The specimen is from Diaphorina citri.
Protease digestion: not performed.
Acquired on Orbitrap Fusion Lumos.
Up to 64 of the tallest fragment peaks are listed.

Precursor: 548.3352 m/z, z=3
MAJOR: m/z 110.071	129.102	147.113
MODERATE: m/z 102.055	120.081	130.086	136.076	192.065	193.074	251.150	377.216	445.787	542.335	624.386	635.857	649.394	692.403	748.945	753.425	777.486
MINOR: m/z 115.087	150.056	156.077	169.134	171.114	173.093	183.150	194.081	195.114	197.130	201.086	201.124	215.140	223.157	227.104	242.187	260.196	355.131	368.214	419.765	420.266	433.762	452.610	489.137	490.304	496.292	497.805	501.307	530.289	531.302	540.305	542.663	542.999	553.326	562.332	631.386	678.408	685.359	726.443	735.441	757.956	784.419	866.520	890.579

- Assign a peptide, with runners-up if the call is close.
  PREIKEIKEFLLK
Probability: 0.99

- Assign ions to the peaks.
  y1-H2O (129.102); y1 (147.113); b11^2+ (692.403); b12^2+ (748.945); y1-NH3 (130.086); immonium F (120.081); b6 (753.425); y7^2+ (445.787); y5 (649.394); y6 (777.486); immonium E (102.055); b10^2+ (635.857); b6^2+ (377.216); b5 (624.386); precursor-H2O^3+ (542.335); precursor-NH3^3+ isotope (542.999); b8^2+ (497.805); y2 (260.196); precursor-NH3^3+ (542.663); b4 (496.292); b9-H2O^2+ (553.326); b7 (866.520); y5-H2O (631.386); b7^2+ (433.762); y2-H2O (242.187); b9^2+ (562.332); b6-H2O^2+ (368.214); y8-H2O^2+ (501.307); y7 (890.579)

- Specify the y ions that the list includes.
  y1, y2, y5, y6 and y7.